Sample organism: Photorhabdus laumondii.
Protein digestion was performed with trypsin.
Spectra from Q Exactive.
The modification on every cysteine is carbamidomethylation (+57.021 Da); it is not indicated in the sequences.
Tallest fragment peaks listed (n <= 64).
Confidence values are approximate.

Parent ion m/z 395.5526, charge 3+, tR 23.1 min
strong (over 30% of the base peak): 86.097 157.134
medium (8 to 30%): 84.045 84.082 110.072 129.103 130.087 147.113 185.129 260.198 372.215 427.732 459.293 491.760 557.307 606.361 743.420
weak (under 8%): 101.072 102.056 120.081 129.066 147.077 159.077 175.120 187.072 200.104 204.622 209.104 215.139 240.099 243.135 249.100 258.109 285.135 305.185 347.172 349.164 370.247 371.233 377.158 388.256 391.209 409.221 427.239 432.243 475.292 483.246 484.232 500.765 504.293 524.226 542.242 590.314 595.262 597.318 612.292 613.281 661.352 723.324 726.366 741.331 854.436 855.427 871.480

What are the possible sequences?
ALEQHFAQIK
How sure: very high, 99%

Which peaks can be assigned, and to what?
147.113 -> y1, 260.198 -> y2, 388.256 -> y3, 459.293 -> y4, 606.361 -> y5, 743.420 -> y6, 372.215 -> y6 2+, 871.480 -> y7, 500.765 -> y8 2+, 557.307 -> y9 2+, 185.129 -> b2, 129.103 -> y1-H2O, 130.087 -> y1-NH3, 370.247 -> y3-H2O, 371.233 -> y3-NH3, 427.732 -> y7-NH3 2+, 491.760 -> y8-H2O 2+, 157.134 -> a2, 200.104 -> int. AQ, 215.139 -> int. LE-CO, 240.099 -> int. EQ-H2O, 243.135 -> int. LE, 258.109 -> int. EQ, 285.135 -> int. HF, 347.172 -> int. FAQ, 484.232 -> int. QHFA, 542.242 -> int. EQHF, 84.045 -> imm. E-H2O, 84.082 -> imm. K-NH3, 86.097 -> imm. L/I, 101.072 -> imm. Q, 102.056 -> imm. E, 110.072 -> imm. H, 120.081 -> imm. F

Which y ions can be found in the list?
y1, y2, y3, y4, y5, y6, y7, y8 and y9.